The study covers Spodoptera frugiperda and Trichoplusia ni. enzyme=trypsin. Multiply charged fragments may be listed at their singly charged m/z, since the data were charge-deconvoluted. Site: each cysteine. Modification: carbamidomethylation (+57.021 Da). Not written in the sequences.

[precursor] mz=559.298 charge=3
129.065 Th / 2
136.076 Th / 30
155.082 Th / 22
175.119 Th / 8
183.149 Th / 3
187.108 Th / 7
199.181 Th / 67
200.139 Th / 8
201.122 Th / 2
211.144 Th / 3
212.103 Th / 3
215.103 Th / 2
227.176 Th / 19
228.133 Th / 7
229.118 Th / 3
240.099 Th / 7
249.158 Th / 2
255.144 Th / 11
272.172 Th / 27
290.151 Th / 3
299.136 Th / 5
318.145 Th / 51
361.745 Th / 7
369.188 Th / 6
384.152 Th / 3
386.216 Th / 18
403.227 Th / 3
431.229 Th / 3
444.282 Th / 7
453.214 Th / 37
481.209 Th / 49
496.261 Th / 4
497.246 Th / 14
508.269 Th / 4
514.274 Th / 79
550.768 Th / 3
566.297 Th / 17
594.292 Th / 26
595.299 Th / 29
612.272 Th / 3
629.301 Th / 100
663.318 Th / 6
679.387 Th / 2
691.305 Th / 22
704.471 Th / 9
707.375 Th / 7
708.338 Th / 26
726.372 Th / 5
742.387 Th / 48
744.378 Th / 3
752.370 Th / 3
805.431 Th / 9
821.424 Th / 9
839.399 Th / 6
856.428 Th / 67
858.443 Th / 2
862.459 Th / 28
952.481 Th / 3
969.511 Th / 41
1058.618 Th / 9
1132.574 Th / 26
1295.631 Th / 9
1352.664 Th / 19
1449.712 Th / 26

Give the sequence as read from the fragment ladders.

Taking the precursor at m/z 559.298 with its charge of 3+, we get a neutral mass of 1674.872 Da.

With water plus a proton (19.018) as the starting point, the y ladder from the C-terminus reads:
y1 175.119: +156.101 = R
y2 272.172: +97.053 = P
y3 386.216: +114.044 = N
y4 514.274: +128.058 = Q
y5 629.301: +115.027 = D
y6 742.387: +113.086 = L/I
y7 856.428: +114.041 = N
y8 969.511: +113.083 = L/I
y9 1132.574: +163.063 = Y
y10 1295.631: +163.057 = Y
y11 1352.664: +57.033 = G
y12 1449.712: +97.048 = P
Taking the last y ion from MH+ leaves 226.17 = a mass that would fit L/I + L/I

For the b series, read from the N-terminus and start from a proton (1.007):
b2 227.176: +226.169 = a mass that would fit L/I + L/I
b 707.375: +480.199 = a gap, left open

Result: {226.169}PGYYLNLDQNPR, incomplete where a mass is shown. Mass does not tell L from I, so L stands for either.

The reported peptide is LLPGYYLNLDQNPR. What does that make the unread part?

226.169 = LL (calculated 226.168)
Total: 1674.873 Da calculated, 1674.872 Da from the precursor.

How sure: 0.99
Assigned peaks: y1 +R = 175.119; y2 +P = 272.172; y3 +N = 386.216; y4 +Q = 514.274; y5 +D = 629.301; y6 +L = 742.387; y7 +N = 856.428; y8 +L = 969.511; y9 +Y = 1132.574; y10 +Y = 1295.631; y11 +G = 1352.664; y12 +P = 1449.712; b2 +LL = 227.176; b6 = 707.375; y2-NH3 = 255.144; y3-NH3 = 369.188; y4-H2O = 496.261; y4-NH3 = 497.246; y5-NH3 = 612.272; y7-NH3 = 839.399; y8-NH3 = 952.481; a2 = 199.181; int(PG) = 155.082; int(LP-CO) = 183.149; int(LN-CO) = 200.139; int(LD-CO) = 201.122; int(LP) = 211.144; int(NP) = 212.103; int(LN) = 228.133; int(LD) = 229.118; int(PGY) = 318.145; int(GYY) = 384.152; int(LPGY) = 431.229; int(PGYY) = 481.209; int(PGYYL) = 594.292; int(PGYYLN) = 708.338; imm Y = 136.076